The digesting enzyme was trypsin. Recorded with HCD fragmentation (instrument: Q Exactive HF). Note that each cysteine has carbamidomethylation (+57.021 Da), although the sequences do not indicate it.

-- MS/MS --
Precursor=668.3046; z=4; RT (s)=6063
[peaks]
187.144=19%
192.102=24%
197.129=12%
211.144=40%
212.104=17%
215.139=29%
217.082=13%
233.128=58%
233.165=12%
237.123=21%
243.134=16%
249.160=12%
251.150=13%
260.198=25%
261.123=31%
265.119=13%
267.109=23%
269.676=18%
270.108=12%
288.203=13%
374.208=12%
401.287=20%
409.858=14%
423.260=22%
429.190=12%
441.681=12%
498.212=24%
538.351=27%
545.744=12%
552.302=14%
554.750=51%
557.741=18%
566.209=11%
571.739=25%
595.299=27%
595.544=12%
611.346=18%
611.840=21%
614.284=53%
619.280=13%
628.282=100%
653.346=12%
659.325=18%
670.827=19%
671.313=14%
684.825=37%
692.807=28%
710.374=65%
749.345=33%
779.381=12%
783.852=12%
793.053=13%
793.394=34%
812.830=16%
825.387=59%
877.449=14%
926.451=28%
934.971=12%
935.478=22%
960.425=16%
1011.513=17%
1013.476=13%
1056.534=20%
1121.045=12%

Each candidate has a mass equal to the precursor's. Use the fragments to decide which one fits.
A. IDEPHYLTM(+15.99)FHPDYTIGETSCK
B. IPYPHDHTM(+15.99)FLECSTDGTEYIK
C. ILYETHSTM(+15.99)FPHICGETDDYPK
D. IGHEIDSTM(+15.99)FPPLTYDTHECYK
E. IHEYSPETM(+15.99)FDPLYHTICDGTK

Answer: B
Per candidate, the matched b and y ions number 1 for A, 13 for B, 0 for C, 1 for D and 2 for E.

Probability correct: 0.99
Assignments: 211.144 (b2), 260.198 (y2), 374.208 (b3), 423.260 (y3), 545.744 (b9-18^2), 552.302 (y4), 554.750 (b9^2), 619.280 (b10-18^2), 628.282 (b10^2), 653.346 (y5), 684.825 (b11^2), 710.374 (y6), 749.345 (b12^2), 926.451 (y8), 1013.476 (y9)